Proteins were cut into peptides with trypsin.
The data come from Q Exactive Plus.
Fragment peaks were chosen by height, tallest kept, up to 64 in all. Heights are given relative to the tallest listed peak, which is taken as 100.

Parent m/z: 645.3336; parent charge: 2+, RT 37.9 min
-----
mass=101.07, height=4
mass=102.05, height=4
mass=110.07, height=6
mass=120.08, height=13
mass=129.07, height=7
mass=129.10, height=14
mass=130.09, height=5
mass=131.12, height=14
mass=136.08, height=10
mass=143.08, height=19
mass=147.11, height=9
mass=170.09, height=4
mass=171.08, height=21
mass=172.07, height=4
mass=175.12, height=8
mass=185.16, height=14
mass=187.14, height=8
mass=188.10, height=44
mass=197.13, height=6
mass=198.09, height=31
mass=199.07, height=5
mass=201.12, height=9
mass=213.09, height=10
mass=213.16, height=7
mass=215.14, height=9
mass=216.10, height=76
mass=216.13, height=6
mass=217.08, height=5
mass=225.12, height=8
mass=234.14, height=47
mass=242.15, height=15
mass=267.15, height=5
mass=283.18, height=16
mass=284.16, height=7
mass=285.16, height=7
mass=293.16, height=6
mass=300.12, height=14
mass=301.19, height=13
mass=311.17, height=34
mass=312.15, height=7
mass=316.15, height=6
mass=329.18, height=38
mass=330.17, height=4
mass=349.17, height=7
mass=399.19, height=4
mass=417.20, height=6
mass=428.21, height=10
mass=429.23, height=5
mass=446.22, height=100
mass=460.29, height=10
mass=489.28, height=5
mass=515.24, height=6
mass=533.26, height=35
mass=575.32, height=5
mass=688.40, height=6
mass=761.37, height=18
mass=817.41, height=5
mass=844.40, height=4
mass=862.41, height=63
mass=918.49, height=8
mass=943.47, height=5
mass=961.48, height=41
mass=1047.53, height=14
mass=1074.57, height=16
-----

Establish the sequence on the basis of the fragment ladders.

Precursor m/z = 645.3336, charge = 2+, neutral mass = 1288.653 Da.

y ladder (C-terminus first), start = water + proton (19.018):
y1 147.11: +128.09 = K
y2 234.14: +87.03 = S
y3 349.17: +115.03 = D
y4 446.22: +97.05 = P
y5 533.26: +87.04 = S
y7 761.37: +228.11 = possibly D + L/I, or E + V, or M + P (order not shown)
y8 862.41: +101.04 = T
y9 961.48: +99.07 = V
y10 1074.57: +113.09 = L/I
MH+ minus the last y ion: 215.09 = possibly N + T, or Q + S (order not shown)

b series, read from the N-terminus, beginning at a proton (1.007):
b2 216.10: +215.09 = possibly N + T, or Q + S (order not shown)
b3 329.18: +113.08 = L/I

Partial sequence: {215.09}LVT{228.11}SPDSK. L = Leu or Ile.

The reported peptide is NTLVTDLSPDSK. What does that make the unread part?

NT weighs 215.091, for the gap of 215.09.
DL weighs 228.111, for the gap of 228.11.
The peptide's calculated mass is 1288.651 Da.

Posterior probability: 0.99
Marked peaks: 129.10 y1-H2O; 130.09 y1-NH3; 147.11 y1; 185.16 internal LV-CO; 187.14 internal TL-CO; 188.10 a2; 197.13 internal TL-H2O; 198.09 b2-H2O; 199.07 b2-NH3; 201.12 internal VT; 213.09 internal PD; 213.16 internal LV; 215.14 internal TL; 216.10 b2; 216.13 y2-H2O; 217.08 internal TD; 234.14 y2; 300.12 internal SPD; 301.19 a3; 311.17 b3-H2O; 316.15 internal VTD; 329.18 b3; 349.17 y3; 417.20 internal TDLS; 429.23 internal LVTD; 446.22 y4; 515.24 y5-H2O; 533.26 y5; 761.37 y7; 844.40 y8-H2O; 862.41 y8; 943.47 y9-H2O; 961.48 y9; 1074.57 y10